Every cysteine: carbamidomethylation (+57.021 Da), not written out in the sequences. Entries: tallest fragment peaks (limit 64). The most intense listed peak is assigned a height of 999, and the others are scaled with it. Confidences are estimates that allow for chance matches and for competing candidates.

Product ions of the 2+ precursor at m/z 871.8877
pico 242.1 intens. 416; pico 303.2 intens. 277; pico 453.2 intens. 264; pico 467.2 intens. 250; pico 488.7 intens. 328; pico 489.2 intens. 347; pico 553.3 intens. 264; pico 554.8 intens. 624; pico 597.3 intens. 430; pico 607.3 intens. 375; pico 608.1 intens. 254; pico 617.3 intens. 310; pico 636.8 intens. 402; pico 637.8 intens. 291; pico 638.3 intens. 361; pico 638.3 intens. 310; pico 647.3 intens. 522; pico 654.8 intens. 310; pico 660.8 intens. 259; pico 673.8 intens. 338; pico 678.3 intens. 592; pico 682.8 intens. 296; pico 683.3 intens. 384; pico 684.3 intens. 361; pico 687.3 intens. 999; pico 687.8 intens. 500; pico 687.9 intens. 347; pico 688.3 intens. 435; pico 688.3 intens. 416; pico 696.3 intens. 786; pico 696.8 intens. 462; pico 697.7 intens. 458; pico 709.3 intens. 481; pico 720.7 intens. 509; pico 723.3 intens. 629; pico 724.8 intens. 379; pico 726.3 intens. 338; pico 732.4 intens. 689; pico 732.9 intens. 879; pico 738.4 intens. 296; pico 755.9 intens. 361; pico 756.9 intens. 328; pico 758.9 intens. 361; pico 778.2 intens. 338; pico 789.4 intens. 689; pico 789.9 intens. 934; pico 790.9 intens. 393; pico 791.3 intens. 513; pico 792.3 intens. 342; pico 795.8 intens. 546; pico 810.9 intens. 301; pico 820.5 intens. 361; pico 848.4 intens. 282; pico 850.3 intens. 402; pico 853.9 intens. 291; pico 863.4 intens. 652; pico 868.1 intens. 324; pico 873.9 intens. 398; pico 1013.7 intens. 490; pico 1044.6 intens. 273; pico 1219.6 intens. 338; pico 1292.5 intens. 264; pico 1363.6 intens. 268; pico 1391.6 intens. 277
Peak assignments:
* 303.2 = b_3
* 489.2 = b_5
* 1292.5 = b_12
* 1391.6 = b_13
* 1044.6 = b_10-H2O
* 1363.6 = a_13
Putative IDs: {"SNTGEETSKQETVADF": 0.45}
Observed mass: 1741.761 Da

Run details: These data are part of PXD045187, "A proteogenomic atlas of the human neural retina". The sample comes from Homo sapiens. Conditions of this sample: material: neural retina; clinical group: healthy (no visual impairment). Digest: chymotrypsin. The data come from timsTOF Pro 2. Fragment masses are of low resolution, good to about 0.5 m/z.